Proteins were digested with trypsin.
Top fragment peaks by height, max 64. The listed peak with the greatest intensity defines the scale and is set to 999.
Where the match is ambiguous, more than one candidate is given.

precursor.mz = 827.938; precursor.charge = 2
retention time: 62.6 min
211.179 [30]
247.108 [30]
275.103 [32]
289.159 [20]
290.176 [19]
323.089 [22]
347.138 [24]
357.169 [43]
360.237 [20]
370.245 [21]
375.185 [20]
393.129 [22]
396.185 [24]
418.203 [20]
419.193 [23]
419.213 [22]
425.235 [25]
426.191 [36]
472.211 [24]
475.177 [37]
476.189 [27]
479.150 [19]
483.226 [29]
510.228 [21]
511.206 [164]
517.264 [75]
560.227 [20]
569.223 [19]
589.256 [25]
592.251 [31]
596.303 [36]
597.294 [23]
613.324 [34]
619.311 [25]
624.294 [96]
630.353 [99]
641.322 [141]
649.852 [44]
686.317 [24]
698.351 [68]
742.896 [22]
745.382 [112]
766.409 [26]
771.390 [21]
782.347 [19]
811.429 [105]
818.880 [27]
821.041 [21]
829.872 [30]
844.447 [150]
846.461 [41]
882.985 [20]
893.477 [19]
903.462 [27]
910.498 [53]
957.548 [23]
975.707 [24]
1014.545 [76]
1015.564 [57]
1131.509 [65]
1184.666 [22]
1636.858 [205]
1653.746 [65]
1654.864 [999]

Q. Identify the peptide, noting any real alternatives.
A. LGGENGIGIVDIVENR
Confidence in the match: near certain

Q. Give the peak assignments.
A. 289.159 (y2) | 418.203 (y3) | 510.228 (b6-H2O) | 511.206 (b6-NH3) | 517.264 (y4) | 613.324 (y5-NH3) | 624.294 (b7-NH3) | 630.353 (y5) | 641.322 (b7) | 649.852 (y12++) | 698.351 (b8) | 742.896 (y14++) | 745.382 (y6) | 771.390 (y15++) | 811.429 (b9) | 844.447 (y7) | 893.477 (b10-NH3) | 910.498 (b10) | 957.548 (y8) | 1014.545 (y9) | 1184.666 (y11) | 1654.864 (p)

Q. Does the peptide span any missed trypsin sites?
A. No missed cleavages.

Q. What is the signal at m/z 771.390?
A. m/z 771.390: y15++, the last 15 residues (GGENGIGIVDIVENR), charge 2+.

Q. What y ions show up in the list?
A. y2, y3, y4, y5, y6, y7, y8, y9, y11, y12, y14 and y15.